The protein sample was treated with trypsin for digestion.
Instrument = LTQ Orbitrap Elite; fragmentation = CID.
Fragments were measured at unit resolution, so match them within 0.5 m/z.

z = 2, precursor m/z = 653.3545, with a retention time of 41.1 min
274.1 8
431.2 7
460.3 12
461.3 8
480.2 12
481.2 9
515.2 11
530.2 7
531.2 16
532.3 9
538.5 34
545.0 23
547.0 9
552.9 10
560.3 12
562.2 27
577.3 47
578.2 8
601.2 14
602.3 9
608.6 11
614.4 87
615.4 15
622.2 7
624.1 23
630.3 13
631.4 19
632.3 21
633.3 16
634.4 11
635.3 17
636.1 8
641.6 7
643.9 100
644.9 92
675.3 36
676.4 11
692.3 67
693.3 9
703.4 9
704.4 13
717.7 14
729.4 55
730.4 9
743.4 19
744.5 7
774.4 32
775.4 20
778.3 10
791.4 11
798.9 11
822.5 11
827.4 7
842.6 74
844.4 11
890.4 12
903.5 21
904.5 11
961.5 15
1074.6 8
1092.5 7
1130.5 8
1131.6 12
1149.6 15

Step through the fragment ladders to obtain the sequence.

In neutral form, the 2+ precursor at m/z 653.3545 has a mass of 1304.694 Da.

The y-ion series, read from the C-terminus, with a start of 19.018 (water plus a proton):
y? 515.2: +496.2 = a stretch of undetermined residues
y? 614.4: +99.2 = V
y? 729.4: +115.0 = D
y? 844.4: +115.0 = D
y? 1149.6: +305.2 = a stretch of undetermined residues
The last y ion falls 156.1 short of MH+, which corresponds to R

Starting from a proton (1.007), the b series reads from the N-terminus:
b? 577.3: +576.3 = a stretch of undetermined residues
b? 692.3: +115.0 = D
b? 791.4: +99.1 = V
b? 890.4: +99.0 = V
b? 961.5: +71.1 = A
b? 1074.6: +113.1 = L/I
b? 1131.6: +57.0 = G
Final b -> MH+ less water: 156.1 = R

What the steps support is R<305.2>DDVVALGR; they leave the rest open. Each L may be isoleucine.

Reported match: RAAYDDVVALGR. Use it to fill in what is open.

AAY weighs 305.138, for the gap of 305.2.
The peptide's calculated mass is 1304.684 Da.

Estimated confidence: 0.99
Labelled peaks: precursor-H2O²⁺ at 643.9; y6 at 614.4; b6 at 692.3; y7 at 729.4; b5 at 577.3; y11 at 1149.6; b9 at 961.5; y6 iso1 at 615.4; b11 at 1131.6; b8 at 890.4; b5-NH3 at 560.3; y5 at 515.2; y8 at 844.4; b7 at 791.4; b6 iso1 at 693.3; y7 iso1 at 730.4; b10 at 1074.6; b5 iso1 at 578.2; y8-NH3 at 827.4